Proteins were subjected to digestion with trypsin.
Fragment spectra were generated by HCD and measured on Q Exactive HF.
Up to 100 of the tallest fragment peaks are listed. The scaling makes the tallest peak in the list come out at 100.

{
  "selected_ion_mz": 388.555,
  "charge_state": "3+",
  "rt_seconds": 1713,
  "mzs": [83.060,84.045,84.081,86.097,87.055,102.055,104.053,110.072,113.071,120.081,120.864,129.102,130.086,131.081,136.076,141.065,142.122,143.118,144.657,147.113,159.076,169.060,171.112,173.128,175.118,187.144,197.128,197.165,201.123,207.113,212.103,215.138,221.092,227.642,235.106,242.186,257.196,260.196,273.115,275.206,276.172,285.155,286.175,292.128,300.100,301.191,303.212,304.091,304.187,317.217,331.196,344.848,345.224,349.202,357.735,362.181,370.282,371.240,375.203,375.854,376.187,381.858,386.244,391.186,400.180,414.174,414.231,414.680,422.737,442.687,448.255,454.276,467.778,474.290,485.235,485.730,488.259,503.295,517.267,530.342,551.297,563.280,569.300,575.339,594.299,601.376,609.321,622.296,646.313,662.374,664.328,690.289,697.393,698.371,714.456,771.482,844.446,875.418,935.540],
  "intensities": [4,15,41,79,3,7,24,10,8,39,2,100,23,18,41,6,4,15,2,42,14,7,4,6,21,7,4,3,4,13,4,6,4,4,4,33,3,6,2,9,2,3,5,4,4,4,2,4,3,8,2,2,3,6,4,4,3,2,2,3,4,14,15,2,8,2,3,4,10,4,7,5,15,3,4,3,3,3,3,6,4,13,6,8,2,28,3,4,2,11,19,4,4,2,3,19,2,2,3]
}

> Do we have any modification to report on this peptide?
The answer is no.

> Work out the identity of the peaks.
86.097: imm L/I; 136.076: imm Y; 84.081: imm K-NH3; 601.376: y5+; 175.118: y1+; 771.482: y7+; 131.081: a2+; 467.778: y8++; 386.244: y7++; 159.076: b2+; 563.280: b6+; 530.342: y4+; 141.065: b2-H2O+; 301.191: y5++; 357.735: y6++; 292.128: internal AYG; 212.103: b3-H2O+; 714.456: y6+; 87.055: imm N; 503.295: y9++; 303.212: y2+

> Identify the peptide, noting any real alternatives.
ASAYGIANLKR (confidence 99%)

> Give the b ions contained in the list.
b2 and b6.

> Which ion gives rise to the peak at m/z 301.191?
The signal at m/z 301.191 is annotated y5++: the last 5 residues (ANLKR), charge 2+.

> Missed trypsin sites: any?
Missed after K10; count 1.